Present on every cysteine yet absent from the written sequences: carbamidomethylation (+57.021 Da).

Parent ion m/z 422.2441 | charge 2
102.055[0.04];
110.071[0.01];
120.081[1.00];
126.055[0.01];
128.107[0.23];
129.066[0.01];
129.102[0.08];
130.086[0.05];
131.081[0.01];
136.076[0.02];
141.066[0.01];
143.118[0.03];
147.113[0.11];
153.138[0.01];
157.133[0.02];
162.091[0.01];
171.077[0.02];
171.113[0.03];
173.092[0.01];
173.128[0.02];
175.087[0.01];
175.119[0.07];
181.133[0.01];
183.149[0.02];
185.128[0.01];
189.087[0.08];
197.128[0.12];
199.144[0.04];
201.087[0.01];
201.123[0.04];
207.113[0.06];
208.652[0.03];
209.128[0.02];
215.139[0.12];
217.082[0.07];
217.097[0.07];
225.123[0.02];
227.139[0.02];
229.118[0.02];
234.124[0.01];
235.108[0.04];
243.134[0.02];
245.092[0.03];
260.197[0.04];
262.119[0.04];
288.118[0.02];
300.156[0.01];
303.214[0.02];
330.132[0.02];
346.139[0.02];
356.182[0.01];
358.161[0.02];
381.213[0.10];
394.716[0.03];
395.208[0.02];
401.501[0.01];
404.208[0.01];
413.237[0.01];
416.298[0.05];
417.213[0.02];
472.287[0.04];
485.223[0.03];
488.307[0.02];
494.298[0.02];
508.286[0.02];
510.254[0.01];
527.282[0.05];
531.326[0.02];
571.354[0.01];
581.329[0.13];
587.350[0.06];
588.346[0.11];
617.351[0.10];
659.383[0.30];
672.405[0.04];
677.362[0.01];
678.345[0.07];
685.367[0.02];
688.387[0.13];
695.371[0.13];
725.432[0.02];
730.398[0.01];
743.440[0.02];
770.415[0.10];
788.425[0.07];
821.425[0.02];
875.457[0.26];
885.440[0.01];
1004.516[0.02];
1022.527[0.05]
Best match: [+42.0106]-LAEEVLK, 0.75 or other, 0.25
Peak annotations: 147.11 (y1), 260.20 (y2), 488.31 (y4), 617.35 (y5), 688.39 (y6), 227.14 (b2), 356.18 (b3), 485.22 (b4), 129.10 (y1-H2O), 130.09 (y1-NH3), 209.13 (b2-H2O), 128.11 (a1), 199.14 (a2), 413.24 (p-H2O++), 102.06 (E immonium)

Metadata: The sample is from Nicotiana benthamiana. Experimental condition: material: leaf nuclear fractions and isolated Cajal bodies; extract: fluorescence-activated sorted nuclei and particles, crosslink reversed; method: label-free, Orbitrap Exploris 480, top20 HCD; pooled peak list. Proteins were proteolysed with trypsin. Fragment m/z values are singly charged equivalents where a charge could be assigned, and as recorded otherwise.